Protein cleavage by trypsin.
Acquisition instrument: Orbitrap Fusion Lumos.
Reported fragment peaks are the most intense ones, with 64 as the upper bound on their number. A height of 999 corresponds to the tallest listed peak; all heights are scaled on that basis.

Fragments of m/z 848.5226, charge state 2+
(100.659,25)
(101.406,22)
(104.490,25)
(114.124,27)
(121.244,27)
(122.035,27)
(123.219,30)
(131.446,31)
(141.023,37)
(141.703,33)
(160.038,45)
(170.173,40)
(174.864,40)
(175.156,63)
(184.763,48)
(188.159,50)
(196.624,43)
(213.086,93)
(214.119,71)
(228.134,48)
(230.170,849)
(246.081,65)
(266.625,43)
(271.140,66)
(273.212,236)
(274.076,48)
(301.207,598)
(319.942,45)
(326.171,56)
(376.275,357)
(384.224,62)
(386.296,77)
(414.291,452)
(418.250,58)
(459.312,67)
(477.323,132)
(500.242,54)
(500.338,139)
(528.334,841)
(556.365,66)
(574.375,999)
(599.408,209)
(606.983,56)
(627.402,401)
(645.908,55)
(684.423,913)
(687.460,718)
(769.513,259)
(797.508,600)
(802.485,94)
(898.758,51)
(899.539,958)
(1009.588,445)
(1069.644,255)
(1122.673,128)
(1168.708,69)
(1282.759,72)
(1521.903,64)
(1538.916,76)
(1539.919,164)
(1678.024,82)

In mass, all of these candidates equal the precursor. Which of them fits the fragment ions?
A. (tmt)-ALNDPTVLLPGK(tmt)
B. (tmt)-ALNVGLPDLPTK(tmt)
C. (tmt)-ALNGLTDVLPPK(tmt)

Choice B ((tmt)-ALNVGLPDLPTK(tmt)). b and y ion matches: 6 for A, 17 for B and 6 for C.

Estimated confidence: confident, 99%
Annotated peaks: 574.375 [y3], 899.539 [y6], 684.423 [b5], 230.170 [whole tag], 528.334 [b3], 687.460 [y4], 797.508 [b6], 301.207 [b1], 414.291 [b2], 1009.588 [b8], 627.402 [b4], 376.275 [y1], 769.513 [a6], 1069.644 [y8], 273.212 [a1], 599.408 [a4], 500.338 [a3], 477.323 [y2], 1122.673 [b9], 802.485 [y5], 213.086 [internal PD], 386.296 [a2], 1282.759 [y10], 214.119 [internal NV], 1168.708 [y9], 459.312 [y2-H2O], 556.365 [y3-H2O], 271.140 [internal NVG], 384.224 [internal LNVG], 326.171 [internal LPD], 228.134 [internal LN]